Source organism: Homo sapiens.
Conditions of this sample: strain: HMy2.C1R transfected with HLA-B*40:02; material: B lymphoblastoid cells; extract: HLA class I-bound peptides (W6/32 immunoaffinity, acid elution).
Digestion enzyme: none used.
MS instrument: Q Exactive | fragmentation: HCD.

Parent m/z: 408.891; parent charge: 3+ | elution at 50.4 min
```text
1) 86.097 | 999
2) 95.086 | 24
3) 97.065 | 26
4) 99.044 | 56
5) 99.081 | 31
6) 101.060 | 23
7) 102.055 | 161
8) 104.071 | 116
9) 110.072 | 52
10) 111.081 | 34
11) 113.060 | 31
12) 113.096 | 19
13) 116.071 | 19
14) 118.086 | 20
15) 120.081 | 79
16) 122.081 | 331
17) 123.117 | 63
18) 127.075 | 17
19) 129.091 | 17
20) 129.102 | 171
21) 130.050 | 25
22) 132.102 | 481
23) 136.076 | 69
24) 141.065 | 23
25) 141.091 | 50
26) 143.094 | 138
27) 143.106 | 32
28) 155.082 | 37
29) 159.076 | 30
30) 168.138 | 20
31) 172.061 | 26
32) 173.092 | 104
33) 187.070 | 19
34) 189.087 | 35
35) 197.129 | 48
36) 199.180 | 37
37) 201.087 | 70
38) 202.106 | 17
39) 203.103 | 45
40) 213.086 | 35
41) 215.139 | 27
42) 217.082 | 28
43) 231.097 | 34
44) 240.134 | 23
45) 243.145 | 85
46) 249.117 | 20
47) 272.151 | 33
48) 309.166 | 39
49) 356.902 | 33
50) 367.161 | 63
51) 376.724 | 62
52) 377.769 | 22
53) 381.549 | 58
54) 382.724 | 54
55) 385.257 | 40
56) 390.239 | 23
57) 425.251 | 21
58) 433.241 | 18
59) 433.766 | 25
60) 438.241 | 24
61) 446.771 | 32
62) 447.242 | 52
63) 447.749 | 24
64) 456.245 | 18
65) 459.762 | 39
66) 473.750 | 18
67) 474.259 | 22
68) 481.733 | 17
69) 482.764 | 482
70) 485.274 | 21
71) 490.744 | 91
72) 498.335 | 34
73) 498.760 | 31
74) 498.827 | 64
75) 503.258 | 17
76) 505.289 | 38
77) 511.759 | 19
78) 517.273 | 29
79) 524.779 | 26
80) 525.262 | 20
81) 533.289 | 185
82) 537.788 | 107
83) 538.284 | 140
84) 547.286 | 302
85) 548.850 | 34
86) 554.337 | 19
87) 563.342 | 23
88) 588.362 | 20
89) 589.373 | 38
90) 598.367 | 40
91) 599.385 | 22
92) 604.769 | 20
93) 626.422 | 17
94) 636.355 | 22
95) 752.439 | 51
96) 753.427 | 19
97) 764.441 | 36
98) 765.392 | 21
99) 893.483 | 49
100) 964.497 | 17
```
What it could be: {"AEKRLPGPDEL": "99%"}
Mods: none
Calculated mass: 1223.6510 Da
Backbone bonds with an ion: 7 of 10
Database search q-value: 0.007
Protein match: UPF0690 protein C1orf52 (C1orf52, Q8N6N3)
Location: 52-62
Order not shown by the fragments: A1-E2, K3-R4, P6-G7
Marked peaks: [(86.097, "imm. L/I"), (102.055, "imm. E"), (132.102, "y1"), (155.082, "internal PG"), (173.092, "a2"), (201.087, "b2"), (213.086, "internal PD"), (243.145, "b4++"), (367.161, "internal PGPD"), (376.724, "b7++"), (425.251, "b8++"), (482.764, "b9++"), (538.284, "b10-H2O++"), (547.286, "b10++"), (598.367, "b5"), (752.439, "b7")]